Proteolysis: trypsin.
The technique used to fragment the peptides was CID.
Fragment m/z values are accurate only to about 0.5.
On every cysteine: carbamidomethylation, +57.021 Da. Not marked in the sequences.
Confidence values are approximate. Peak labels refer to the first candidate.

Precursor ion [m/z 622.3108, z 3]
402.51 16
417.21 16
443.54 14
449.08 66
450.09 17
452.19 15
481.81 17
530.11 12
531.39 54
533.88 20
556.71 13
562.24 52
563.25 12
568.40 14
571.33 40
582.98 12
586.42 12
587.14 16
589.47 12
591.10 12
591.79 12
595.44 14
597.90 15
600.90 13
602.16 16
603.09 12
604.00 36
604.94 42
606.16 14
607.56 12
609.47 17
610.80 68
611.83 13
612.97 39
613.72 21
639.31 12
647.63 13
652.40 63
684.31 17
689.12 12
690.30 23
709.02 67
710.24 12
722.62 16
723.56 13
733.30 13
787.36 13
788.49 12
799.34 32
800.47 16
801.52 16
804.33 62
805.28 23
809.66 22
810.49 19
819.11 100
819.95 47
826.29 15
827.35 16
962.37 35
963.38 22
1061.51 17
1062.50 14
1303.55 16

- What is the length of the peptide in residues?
  The peptide has 15 residues.

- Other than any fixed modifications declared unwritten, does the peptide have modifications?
  None to report.

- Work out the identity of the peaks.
  449.08 y3 | 562.24 y4 | 690.30 y5 | 804.33 y6 | 452.19 y7²⁺ | 533.88 y8²⁺ | 591.10 y9²⁺ | 647.63 y10²⁺ | 571.33 b5 | 684.31 b6 | 799.34 b7 | 962.37 b8 | 481.81 b8²⁺ | 1061.51 b9 | 531.39 b9²⁺ | 1303.55 b11 | 652.40 b11²⁺ | 709.02 b12²⁺ | 450.09 y3+i | 563.25 y4+i | 800.47 b7+i | 805.28 y6+i | 963.38 b8+i | 1062.50 b9+i

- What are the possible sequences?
  TQDLILDYVNQLCNR
Chance of being right: 99%